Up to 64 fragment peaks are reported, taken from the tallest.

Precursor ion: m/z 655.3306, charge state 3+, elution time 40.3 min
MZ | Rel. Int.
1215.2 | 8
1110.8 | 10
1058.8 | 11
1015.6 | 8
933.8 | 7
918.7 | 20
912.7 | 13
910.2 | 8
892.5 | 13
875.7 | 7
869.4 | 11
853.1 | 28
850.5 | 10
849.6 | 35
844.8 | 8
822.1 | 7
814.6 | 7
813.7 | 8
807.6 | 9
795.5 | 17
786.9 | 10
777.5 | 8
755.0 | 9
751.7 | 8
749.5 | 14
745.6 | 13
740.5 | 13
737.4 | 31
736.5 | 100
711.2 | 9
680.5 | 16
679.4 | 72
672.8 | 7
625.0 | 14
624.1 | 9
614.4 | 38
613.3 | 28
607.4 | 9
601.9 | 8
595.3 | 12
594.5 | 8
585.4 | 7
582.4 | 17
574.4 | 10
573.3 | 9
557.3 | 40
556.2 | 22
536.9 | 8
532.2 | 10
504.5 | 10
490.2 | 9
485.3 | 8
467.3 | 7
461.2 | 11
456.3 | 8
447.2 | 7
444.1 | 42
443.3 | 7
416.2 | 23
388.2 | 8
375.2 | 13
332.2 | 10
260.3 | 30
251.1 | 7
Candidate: KVLDSFSN(+0.98)GM(+15.99)KHLDDLK
Est. probability: 98%
Formula: C85H138N22O29S; Monoisotopic mass: 1962.9721 Da; Error: -1.1 ppm; Intensity explained: 22%; Bonds covered: 11 of 16; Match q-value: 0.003; Stretches of unproven order: L3-D4, F6-S7, M10-K11, H12-L13, L16-K17
Peak annotations: 260.3 y2; 853.1 b15^2; 918.7 y16^2; 795.5 b14^2; 749.5 a7; 375.2 y3; 740.5 y6; 892.5 b8; 869.4 y15^2; 711.2 y12^2; 755.0 y13^2; 490.2 y4; 456.3 b4; 594.5 y10^2; 536.9 y9^2; 1015.6 y8; 777.5 b7

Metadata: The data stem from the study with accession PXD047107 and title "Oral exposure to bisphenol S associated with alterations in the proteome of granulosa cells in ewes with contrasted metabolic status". Sampled organism(s): Ovis aries. The sample: strain: Ile-de-France; material: granulosa cells from preovulatory follicles; fraction: gel band 4. Proteins were cut into peptides with trypsin. Analysis was carried out on LTQ Orbitrap Velos. Fragment m/z values are accurate only to about 0.5.